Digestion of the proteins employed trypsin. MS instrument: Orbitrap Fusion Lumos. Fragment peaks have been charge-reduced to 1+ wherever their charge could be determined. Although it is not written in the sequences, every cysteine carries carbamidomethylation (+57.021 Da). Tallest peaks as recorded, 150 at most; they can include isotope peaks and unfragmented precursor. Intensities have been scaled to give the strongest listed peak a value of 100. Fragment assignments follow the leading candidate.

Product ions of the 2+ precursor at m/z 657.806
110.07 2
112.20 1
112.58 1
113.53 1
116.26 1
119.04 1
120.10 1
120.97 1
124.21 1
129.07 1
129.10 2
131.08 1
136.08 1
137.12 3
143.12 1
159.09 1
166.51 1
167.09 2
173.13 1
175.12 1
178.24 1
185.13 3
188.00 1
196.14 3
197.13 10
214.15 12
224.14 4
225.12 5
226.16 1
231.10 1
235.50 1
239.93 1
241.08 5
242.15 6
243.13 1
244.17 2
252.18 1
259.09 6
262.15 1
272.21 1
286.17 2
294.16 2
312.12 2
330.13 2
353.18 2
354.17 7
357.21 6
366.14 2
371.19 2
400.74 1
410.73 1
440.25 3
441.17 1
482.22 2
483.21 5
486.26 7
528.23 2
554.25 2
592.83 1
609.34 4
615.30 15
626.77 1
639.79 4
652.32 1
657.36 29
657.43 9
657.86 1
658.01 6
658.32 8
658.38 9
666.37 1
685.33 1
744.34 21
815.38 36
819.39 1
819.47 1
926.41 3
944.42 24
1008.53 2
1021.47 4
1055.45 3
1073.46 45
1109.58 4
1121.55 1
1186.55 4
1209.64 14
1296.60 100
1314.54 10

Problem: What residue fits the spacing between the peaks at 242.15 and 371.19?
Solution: The residue mass of glutamate (E) is 129.04, which matches the gap of 129.04.

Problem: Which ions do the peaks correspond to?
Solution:
y1	185.13
a2	214.15
b2-H2O	224.14
b2-NH3	225.12
int. EE-CO	231.10
int. EE-H2O	241.08
b2	242.15
int. LE	243.13
int. EE	259.09
y2	286.17
int. EEA-H2O	312.12
int. EEA	330.13
b3-H2O	353.18
b3-NH3	354.17
y3	357.21
b3	371.19
b4-H2O	482.22
b4-NH3	483.21
y4	486.26
y9-H2O++	528.23
b5-NH3	554.25
y5	615.30
y6	744.34
y7	815.38
y8-H2O	926.41
y8	944.42
y9-H2O	1055.45
y9	1073.46
y10	1186.55

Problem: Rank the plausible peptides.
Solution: QLEEAEEEATR[Label:13C(6)15N(4)] - 0.99